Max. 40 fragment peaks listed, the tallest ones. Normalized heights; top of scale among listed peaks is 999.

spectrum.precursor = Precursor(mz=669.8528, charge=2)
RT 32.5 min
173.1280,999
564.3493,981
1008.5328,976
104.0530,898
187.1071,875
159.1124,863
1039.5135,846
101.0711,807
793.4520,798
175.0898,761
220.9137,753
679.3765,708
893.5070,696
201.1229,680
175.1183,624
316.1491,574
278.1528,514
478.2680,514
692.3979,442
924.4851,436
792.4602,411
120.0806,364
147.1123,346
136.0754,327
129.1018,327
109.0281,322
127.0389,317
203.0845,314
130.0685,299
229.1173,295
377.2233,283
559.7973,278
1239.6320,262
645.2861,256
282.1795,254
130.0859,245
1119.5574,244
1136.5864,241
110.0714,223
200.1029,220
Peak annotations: y1+ (147.11), y2+ (278.15), y3+ (377.22), y4+ (478.27), y6+ (692.40), y7+ (793.45), y8+ (924.49), y9+ (1039.51), y11+ (1239.63), b2+ (187.11), y1-H2O+ (129.10), y1-NH3+ (130.09), b3-H2O+ (282.18), a2+ (159.11), int SLD (316.15), immonium M (104.05)
Likeliest peptide: VSLDMTTLTVMK 99%
Calculated mass: 1337.6935 Da; Precursor mass error: -1.8 ppm; Bond coverage: 10 of 11; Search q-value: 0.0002; Protein match: 26S protease regulatory subunit 10B, putative (PF3D7_1306400, Q8IEQ1); Protein's organism: Plasmodium falciparum; Neutral mass: 1337.691 Da

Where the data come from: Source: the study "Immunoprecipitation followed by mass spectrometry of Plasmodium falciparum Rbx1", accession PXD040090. Sample species: Plasmodium falciparum 3D7. Enzymatic digestion was performed using trypsin. Spectra from Q Exactive HF, fragmentation method HCD.